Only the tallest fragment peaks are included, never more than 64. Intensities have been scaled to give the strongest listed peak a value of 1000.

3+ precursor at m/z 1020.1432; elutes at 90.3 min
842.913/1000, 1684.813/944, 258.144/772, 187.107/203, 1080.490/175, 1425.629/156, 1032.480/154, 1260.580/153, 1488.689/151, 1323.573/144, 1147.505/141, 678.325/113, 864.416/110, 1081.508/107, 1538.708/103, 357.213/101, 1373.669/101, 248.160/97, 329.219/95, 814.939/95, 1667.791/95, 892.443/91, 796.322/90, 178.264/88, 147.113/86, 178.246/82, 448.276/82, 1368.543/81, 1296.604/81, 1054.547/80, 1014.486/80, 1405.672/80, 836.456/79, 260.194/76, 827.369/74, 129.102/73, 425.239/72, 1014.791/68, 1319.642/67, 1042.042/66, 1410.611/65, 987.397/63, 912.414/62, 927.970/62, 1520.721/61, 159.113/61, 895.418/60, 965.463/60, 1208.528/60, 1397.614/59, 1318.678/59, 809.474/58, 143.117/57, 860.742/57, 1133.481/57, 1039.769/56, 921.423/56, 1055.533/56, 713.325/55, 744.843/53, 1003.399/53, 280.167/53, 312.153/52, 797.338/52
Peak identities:
1080.490 b10
1323.573 b12
678.325 b6
864.416 b8
1538.708 b14
248.160 y2
147.113 y1
448.276 y4
1296.604 y24-NH3++
1054.547 y10
1405.672 y13
836.456 y8
827.369 b15++
129.102 y1-H2O
1410.611 b13
912.414 b17-H2O++
1520.721 y14
965.463 b9
1397.614 b26-NH3++
1318.678 y12
921.423 b17++
Top candidate: RDGVLDSVTDQDSKDSTYSMSSTLSLTK plus a sodium ion in place of a proton (+21.982 Da), site not determined
Confidence: 90%
Other possibilities: -

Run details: Yeast (Saccharomyces cerevisiae) strains expressing HA-tagged Tom40 or a Tom40-18 variant were compared with a pdr5-deletion strain carrying the empty p426-ADH vector, four replicates each. The design likely probes proteins associated with the mitochondrial outer membrane translocase Tom40. Sample details: organism: Saccharomyces cerevisiae. Enzyme: trypsin. Tandem mass spectra were obtained by HCD.